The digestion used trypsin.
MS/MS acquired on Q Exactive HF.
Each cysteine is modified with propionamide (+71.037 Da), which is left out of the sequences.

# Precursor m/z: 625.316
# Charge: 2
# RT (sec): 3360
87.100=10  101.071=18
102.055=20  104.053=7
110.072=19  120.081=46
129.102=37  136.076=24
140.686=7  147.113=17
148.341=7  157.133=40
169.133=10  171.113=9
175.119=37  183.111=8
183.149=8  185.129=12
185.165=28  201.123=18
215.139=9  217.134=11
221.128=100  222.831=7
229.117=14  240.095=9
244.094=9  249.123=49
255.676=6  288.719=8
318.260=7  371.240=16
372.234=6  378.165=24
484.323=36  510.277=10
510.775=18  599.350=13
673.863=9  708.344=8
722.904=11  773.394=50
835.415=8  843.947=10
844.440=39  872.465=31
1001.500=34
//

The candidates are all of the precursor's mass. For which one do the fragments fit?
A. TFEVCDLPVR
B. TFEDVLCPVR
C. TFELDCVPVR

Candidate A, TFEVCDLPVR. b and y ions matched: 9 for A, 6 for B and 6 for C.

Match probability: 99%
Fragment annotation: y(1)+ 175.119, y(3)+ 371.240, y(4)+ 484.323, y(5)+ 599.350, y(6)+ 773.394, y(7)+ 872.465, y(8)+ 1001.500, b(2)+ 249.123, b(3)+ 378.165, a(2)+ 221.128, EV-CO internal 201.123, EV internal 229.117, imm(E) 102.055, imm(F) 120.081